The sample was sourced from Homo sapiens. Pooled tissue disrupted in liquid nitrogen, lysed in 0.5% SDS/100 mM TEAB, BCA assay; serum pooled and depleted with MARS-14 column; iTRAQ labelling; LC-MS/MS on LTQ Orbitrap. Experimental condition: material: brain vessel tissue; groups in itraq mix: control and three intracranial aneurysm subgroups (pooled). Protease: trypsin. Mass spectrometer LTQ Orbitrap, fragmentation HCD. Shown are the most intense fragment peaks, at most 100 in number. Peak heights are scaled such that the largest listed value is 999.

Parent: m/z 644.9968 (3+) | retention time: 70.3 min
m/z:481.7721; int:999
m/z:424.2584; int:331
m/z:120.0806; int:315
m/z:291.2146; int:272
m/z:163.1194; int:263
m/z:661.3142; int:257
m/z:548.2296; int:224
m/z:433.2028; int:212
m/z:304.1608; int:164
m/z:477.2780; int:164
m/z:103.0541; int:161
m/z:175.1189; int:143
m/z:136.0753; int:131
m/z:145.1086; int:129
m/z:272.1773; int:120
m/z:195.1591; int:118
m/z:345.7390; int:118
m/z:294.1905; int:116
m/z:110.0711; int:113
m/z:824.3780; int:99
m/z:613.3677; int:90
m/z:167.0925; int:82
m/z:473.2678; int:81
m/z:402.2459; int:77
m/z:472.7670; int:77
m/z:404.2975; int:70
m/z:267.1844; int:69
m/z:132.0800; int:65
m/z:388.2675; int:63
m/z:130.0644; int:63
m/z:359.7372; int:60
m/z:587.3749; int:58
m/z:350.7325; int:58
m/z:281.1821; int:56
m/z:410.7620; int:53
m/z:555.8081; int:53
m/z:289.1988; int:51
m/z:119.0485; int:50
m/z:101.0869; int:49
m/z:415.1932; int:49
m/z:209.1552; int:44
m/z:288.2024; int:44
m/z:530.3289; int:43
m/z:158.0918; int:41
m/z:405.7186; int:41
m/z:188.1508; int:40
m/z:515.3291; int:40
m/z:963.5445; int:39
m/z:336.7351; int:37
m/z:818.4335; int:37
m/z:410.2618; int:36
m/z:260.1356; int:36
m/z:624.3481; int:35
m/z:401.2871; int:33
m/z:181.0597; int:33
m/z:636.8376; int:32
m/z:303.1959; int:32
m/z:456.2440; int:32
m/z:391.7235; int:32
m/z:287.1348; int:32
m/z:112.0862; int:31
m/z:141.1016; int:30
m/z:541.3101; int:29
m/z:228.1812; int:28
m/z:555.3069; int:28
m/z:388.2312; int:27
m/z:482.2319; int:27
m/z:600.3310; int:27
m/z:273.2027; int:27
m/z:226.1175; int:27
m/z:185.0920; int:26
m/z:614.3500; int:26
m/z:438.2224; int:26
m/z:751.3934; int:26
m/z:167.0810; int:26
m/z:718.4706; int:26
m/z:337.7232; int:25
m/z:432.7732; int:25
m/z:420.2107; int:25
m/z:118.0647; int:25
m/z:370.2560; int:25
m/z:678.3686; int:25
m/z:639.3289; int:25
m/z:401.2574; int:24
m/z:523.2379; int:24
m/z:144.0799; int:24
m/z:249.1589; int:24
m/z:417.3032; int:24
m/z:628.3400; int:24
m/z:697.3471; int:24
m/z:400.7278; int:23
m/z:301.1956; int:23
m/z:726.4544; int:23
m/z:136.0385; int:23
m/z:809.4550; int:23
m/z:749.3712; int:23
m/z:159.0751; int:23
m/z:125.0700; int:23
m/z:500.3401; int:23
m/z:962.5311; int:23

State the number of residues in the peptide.
A total of 13 residues.

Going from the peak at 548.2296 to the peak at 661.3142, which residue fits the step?
The gap is 113.0846, which matches leucine or isoleucine (L/I), residue mass 113.0841.

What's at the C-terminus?
Arginine, R.

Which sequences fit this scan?
[iTRAQ4plex]-K[iTRAQ4plex]TSLEDFYLDEER (0.99)

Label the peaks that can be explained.
481.7721 (b6(2+)) | 424.2584 (b5(2+)) | 120.0806 (imm. F) | 661.3142 (y5) | 548.2296 (y4) | 433.2028 (y3) | 304.1608 (y2) | 175.1189 (y1) | 136.0753 (imm. Y) | 145.1086 (tag ion) | 294.1905 (b3-18(2+)) | 824.3780 (y6) | 473.2678 (b6-18(2+) 13C) | 472.7670 (b6-18(2+)) | 359.7372 (b4(2+)) | 587.3749 (b3-18) | 350.7325 (b4-18(2+)) | 415.1932 (y3-18) | 209.1552 (b1(2+)) | 158.0918 (y1-17) | 636.8376 (b8(2+)) | 303.1959 (b3(2+)) | 287.1348 (y2-17) | 112.0862 (imm. R-17) | 555.3069 (b7(2+)) | 718.4706 (b4) | 417.3032 (b1) | 500.3401 (b2-18) | 962.5311 (b6)